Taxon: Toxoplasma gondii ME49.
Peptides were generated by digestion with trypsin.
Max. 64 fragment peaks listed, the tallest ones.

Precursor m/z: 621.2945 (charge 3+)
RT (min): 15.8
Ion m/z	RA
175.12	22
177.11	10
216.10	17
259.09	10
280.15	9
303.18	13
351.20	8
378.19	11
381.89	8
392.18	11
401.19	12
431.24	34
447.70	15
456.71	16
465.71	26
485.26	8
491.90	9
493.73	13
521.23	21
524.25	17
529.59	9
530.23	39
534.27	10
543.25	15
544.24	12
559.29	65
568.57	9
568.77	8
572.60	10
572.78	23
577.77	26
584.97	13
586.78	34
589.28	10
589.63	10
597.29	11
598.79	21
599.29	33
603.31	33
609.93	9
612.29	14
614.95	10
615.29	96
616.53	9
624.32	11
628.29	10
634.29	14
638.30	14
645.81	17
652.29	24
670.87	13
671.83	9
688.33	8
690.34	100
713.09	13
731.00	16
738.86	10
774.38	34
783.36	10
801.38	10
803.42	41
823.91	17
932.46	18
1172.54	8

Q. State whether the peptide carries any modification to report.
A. No, nothing to report.

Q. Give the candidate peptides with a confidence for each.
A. EEREKEEELMQQQR - 0.99

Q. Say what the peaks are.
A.
y(1)	175.12
b(2)	259.09
y(4)²⁺	280.15
y(2)	303.18
b(6)-H2O²⁺	392.18
b(6)²⁺	401.19
y(3)	431.24
b(7)-H2O²⁺	456.71
b(7)²⁺	465.71
b(8)-H2O²⁺	521.23
b(8)²⁺	530.23
b(4)	544.24
y(4)	559.29
b(9)-H2O²⁺	577.77
b(9)²⁺	586.78
precursor-H2O³⁺	615.29
b(10)²⁺	652.29
y(5)	690.34
b(6)-H2O	783.36
b(6)	801.38
y(6)	803.42
y(7)	932.46
b(9)	1172.54

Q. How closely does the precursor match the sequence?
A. Computed m/z 621.2951, giving -1.0 ppm error.

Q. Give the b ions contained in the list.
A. b2, b4, b6, b7, b8, b9 and b10.